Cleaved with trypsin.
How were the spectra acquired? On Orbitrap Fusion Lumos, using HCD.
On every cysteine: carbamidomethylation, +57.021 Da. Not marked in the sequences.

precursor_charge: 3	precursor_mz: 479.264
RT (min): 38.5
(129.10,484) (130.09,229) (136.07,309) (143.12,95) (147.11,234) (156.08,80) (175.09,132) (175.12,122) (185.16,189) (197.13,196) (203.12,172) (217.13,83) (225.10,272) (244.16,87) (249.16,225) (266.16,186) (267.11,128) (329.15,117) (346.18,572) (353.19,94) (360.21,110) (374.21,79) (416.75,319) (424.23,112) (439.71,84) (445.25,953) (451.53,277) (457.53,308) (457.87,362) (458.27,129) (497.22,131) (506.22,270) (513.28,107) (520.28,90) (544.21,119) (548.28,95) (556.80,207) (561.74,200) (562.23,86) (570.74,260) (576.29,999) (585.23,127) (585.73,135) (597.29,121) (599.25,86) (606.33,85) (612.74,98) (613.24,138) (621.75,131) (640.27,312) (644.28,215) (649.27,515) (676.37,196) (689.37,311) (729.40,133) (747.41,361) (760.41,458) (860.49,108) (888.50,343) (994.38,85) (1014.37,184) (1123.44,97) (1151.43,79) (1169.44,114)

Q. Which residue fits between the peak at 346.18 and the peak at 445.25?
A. The residue matching the gap of 99.07 is valine (V), residue mass 99.07.

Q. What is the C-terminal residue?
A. Arginine, written R.

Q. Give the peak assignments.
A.
y1 175.12
y3 346.18
y4 445.25
y5 576.29
y6 689.37
y7 760.41
y8 888.50
y9(2+) 513.28
y10(2+) 556.80
y11(2+) 606.33
b5 548.28
b6 676.37
b7 747.41
b7(2+) 374.21
b8 860.49
y3-17 329.15
b7-18 729.40
a2 197.13
a5 520.28
int. SHK 353.19
int. SHKA 424.23

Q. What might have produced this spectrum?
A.
* [Gln->pyro-Glu]-QLVSHKAIMVNGR (prob. 99%)

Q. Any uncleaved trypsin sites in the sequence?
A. Yes, 1; the enzyme did not cut after K6.

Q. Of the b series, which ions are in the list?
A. b5, b6, b7 and b8.

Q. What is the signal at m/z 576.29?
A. Ion y5 is the peak at m/z 576.29: the last 5 residues (MVNGR), charge 1+.